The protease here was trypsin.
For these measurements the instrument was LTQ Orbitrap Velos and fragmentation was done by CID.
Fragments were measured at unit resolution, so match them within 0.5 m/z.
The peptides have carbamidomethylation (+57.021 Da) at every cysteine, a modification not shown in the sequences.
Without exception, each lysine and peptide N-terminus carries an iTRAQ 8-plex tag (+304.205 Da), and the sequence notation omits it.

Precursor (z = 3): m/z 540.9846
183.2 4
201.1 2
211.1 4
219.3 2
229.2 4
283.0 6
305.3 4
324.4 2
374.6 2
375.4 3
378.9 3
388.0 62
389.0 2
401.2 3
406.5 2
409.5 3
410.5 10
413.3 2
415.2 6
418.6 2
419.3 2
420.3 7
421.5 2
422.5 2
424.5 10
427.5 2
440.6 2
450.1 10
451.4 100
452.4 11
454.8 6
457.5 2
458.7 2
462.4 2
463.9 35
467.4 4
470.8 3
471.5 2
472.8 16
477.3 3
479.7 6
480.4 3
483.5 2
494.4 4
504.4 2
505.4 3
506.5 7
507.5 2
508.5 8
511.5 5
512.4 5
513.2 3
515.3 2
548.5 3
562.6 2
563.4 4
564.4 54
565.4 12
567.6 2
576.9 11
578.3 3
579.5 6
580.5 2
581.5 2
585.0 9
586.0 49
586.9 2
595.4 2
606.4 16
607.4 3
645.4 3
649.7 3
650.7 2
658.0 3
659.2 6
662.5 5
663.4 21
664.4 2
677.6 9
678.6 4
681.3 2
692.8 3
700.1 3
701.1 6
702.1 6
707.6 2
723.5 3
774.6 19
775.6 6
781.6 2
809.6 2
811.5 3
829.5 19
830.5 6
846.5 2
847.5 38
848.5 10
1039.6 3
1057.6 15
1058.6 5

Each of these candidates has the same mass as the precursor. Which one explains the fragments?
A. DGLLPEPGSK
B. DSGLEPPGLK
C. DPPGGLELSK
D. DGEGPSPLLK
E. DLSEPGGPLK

D, i.e. DGEGPSPLLK.

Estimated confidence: secure, 99%
Labelled peaks: 451.4 = y1; 564.4 = y2; 677.6 = y3; 774.6 = y4; 388.0 = y4 2+; 508.5 = y7 2+; 420.3 = b1; 477.3 = b2; 606.4 = b3; 663.4 = b4; 847.5 = b6; 424.5 = b6 2+; 472.8 = b7 2+; 1057.6 = b8; 586.0 = b9 2+; 645.4 = b4-H2O; 829.5 = b6-H2O; 463.9 = b7-H2O 2+; 576.9 = b9-H2O 2+; 578.3 = a3; 421.5 = b1 iso1; 452.4 = y1 iso1; 565.4 = y2 iso1; 607.4 = b3 iso1; 664.4 = b4 iso1; 678.6 = y3 iso1; 775.6 = y4 iso1; 830.5 = b6-H2O iso1; 848.5 = b6 iso1; 1058.6 = b8 iso1